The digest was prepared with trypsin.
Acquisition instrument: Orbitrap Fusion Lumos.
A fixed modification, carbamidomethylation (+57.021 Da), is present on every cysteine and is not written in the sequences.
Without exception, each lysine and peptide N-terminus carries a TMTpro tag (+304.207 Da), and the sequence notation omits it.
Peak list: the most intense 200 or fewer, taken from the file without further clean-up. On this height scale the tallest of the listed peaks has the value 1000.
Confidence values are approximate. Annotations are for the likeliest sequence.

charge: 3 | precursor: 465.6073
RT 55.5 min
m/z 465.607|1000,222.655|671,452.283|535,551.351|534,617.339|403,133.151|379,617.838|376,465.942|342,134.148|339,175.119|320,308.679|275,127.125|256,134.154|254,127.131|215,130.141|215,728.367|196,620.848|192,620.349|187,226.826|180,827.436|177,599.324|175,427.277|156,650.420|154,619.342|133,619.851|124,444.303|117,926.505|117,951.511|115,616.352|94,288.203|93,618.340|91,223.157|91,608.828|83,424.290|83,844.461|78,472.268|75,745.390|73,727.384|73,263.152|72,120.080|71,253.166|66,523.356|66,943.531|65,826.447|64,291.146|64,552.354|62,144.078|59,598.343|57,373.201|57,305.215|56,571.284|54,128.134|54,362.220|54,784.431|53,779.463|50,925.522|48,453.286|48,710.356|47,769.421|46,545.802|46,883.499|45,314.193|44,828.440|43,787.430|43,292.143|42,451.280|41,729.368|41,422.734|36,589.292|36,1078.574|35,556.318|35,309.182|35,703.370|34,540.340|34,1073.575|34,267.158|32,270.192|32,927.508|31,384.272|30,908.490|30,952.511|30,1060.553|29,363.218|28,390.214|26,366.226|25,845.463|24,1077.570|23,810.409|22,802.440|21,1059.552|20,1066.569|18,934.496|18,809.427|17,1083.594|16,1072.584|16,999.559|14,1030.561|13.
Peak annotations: 175.119 [y_1], 444.303 [y_3], 222.655 [y_3^2+], 616.352 [y_5], 308.679 [y_5^2+], 745.390 [y_6], 373.201 [y_6^2+], 844.461 [y_7], 422.734 [y_7^2+], 943.531 [y_8], 472.268 [y_8^2+], 452.283 [b_1], 551.351 [b_2], 650.420 [b_3], 779.463 [b_4], 951.511 [b_6], 314.193 [y_2-NH3], 427.277 [y_3-NH3], 598.343 [y_5-H2O], 599.324 [y_5-NH3], 727.384 [y_6-H2O], 728.367 [y_6-NH3], 826.447 [y_7-H2O], 827.436 [y_7-NH3], 925.522 [y_8-H2O], 926.505 [y_8-NH3], 424.290 [a_1], 523.356 [a_2], 465.607 [precursor^3+], 270.192 [int. LR], 120.080 [imm(F)], 305.215 [intact tag], 127.125 [reporter], 127.131 [reporter], 128.134 [reporter], 130.141 [reporter], 133.151 [reporter], 134.148 [reporter], 134.154 [reporter], 223.157 [y_3^2+ isotope], 309.182 [y_5^2+ isotope], 453.286 [b_1 isotope], 465.942 [precursor^3+ isotope], 552.354 [b_2 isotope], 729.368 [y_6-NH3 isotope], 828.440 [y_7-NH3 isotope], 845.463 [y_7 isotope], 927.508 [y_8-NH3 isotope], 952.511 [b_6 isotope]
Call: FVVEGDLRR (confident)
PTMs: only the fixed ones
Elemental formula: C56[13C]7H104N16[15N]2O17
Precursor error: -0.1 ppm
Share of listed intensity explained: 72%
Bond coverage: 6 of 8
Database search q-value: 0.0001
Precursor neutral mass: 1393.800 Da
Order not shown by the fragments: G5-D6, L7-R8